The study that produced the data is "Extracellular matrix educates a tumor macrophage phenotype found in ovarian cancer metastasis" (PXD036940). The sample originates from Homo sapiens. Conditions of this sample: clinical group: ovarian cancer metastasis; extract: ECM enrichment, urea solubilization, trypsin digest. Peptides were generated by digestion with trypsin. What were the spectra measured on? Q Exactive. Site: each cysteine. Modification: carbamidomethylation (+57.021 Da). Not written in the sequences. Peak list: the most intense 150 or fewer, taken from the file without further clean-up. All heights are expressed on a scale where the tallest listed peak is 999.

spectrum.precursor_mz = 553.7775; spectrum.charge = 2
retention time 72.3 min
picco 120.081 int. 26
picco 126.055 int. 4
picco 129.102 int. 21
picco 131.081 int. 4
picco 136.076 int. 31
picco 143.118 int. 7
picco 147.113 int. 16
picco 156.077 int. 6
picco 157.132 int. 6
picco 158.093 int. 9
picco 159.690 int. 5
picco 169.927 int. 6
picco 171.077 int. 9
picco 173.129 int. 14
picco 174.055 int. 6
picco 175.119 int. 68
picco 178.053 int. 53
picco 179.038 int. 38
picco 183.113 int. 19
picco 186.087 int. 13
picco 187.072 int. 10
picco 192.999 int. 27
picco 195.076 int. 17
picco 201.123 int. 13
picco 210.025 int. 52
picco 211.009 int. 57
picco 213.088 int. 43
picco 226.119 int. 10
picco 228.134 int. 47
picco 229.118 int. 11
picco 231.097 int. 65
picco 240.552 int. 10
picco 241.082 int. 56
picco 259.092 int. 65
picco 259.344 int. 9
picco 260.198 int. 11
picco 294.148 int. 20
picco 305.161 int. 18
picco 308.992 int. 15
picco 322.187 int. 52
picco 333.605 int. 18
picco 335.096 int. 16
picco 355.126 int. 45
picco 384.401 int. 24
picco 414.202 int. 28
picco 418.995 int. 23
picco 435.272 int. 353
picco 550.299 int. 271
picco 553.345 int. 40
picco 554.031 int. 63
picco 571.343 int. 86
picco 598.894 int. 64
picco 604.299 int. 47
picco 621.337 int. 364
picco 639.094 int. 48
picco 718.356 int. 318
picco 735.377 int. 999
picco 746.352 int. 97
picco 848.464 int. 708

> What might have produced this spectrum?
EELNADLFR
Confidence: 99%
Competing matches: -

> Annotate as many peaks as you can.
ion	m/z
imm(F)	120.081
y1-NH3	158.093
y1	175.119
NA internal	186.087
AD internal	187.072
DL-CO internal	201.123
LN internal	228.134
DL internal	229.118
a2	231.097
b2-H2O	241.082
b2	259.092
y2-NH3	305.161
y2	322.187
y3	435.272
y4	550.299
y5	621.337
y6-NH3	718.356
y6	735.377
y7	848.464